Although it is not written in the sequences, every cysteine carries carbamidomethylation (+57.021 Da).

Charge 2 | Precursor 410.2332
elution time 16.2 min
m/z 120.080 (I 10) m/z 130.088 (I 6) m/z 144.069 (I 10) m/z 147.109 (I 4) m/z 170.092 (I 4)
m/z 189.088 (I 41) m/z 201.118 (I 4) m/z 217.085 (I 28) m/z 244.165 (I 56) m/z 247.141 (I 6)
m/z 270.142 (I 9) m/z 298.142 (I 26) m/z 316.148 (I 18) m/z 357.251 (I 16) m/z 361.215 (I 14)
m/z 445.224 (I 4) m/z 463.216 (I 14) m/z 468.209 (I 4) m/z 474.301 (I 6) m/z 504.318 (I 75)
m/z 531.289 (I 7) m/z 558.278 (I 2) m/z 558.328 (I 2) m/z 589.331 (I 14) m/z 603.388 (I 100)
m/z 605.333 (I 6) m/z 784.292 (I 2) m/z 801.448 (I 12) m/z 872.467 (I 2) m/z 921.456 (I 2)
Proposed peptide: DTVFIPK
Estimated probability: 0.95
PTMs: none; Precursor mass error: -2.4 ppm; Matched intensity: 77%; Cleavages seen: 4 of 6; Residues whose order the peaks leave open: D1-T2, P6-K7
Explained peaks: y5 603.388 | y4 504.318 | y2 244.165 | a2 189.088 | b2 217.085 | b3-H2O 298.142 | b3 316.148 | y3 357.251 | b4 463.216 | F immonium 120.080 | y1-NH3 130.088

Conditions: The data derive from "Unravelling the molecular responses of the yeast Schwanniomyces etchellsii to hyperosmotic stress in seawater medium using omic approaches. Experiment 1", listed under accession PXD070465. Conditions of this sample: organism: Schwanniomyces etchellsii; strain: CECT 11406; material: yeast cells. Cleavage enzyme: trypsin. Data acquired on TripleTOF 6600+.